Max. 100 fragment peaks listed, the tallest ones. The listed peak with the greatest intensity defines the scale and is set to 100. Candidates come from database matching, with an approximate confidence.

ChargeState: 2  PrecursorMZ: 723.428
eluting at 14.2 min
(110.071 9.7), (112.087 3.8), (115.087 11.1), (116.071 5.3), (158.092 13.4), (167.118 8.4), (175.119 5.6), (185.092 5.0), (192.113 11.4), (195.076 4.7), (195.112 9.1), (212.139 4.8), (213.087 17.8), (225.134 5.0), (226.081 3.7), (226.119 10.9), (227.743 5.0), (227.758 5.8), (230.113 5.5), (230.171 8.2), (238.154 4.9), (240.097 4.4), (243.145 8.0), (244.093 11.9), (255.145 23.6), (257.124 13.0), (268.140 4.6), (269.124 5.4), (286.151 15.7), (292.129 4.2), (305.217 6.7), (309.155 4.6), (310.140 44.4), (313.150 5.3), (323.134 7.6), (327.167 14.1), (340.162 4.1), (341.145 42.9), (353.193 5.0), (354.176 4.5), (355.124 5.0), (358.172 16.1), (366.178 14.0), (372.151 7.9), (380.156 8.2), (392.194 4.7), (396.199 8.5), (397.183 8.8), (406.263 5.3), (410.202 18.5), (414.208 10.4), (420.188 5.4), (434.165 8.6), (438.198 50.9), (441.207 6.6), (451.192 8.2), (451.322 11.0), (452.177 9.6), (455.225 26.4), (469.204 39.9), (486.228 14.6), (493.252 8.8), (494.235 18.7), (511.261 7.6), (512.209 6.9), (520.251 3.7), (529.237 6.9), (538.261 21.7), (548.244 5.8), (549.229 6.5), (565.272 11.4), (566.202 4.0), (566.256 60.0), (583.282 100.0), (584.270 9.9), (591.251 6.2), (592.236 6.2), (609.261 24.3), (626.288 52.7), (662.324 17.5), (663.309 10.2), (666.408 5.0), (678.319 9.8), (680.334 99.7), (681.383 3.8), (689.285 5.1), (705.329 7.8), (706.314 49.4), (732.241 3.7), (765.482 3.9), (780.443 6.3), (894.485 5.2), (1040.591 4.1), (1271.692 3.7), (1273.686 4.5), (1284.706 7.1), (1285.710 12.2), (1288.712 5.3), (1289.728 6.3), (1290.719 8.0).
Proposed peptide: (tmtpro)-TSSTVNTK(tmtpro)
Posterior probability: 0.90
Formula: C49[13C]14H110N12[15N]4O21; Matched intensity: 4%; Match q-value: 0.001; Protein match: Sodium bicarbonate cotransporter 3 (SLC4A7, Q9Y6M7); Order taken from the database: S2-T4
What each peak is: 451.322: y1; 666.408: y3; 765.482: y4; 1040.591: y7; 406.263: b1; 681.383: b4; 780.443: b5; 894.485: b6; 305.217: intact tag

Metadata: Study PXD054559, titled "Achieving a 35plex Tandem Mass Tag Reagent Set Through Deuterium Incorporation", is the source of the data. Taxonomy: Homo sapiens. Conditions of this sample: material: cells. Enzyme used for proteolysis: trypsin. The technique used to fragment the peptides was HCD.